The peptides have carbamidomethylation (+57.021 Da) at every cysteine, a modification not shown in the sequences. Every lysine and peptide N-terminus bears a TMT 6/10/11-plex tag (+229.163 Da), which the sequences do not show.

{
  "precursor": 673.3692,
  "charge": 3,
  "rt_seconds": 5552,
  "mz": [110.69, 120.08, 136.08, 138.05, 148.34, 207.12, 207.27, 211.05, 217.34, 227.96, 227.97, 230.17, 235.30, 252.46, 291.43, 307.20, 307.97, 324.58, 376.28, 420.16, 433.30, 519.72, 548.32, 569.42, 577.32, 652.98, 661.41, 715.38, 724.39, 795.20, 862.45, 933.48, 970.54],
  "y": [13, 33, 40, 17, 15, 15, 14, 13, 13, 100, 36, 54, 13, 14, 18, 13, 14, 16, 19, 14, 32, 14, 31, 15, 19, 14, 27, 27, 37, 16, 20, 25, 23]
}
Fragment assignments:
376.28 y1 +K
433.30 y2 +G
548.32 y3 +D
661.41 y4 +I
577.32 b3 +VTM(ox)
724.39 b4 +F
120.08 imm. F
136.08 imm. Y
230.17 tag ion
Match: VTM(ox)FVYEELIDGK (prob. 99%)
Modifications: oxidation on M3
Precursor mass error: +0.5 ppm
Matched intensity: 37%
Cleavages seen: 6 of 12
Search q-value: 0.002
Organism: Drosophila melanogaster

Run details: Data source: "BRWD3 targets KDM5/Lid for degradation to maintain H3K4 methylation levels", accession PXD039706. The sample under study is from Drosophila melanogaster. Recorded for this sample: material: embryos; time: 18-24 h after egg laying; extract: anti-HA immunoprecipitation; mixed conditions: BRWD3-HA IP and Oregon-R control IP, 3 replicates each. Digestion enzyme: trypsin. The fragmentation method was HCD, and the measurements were made on Orbitrap Fusion.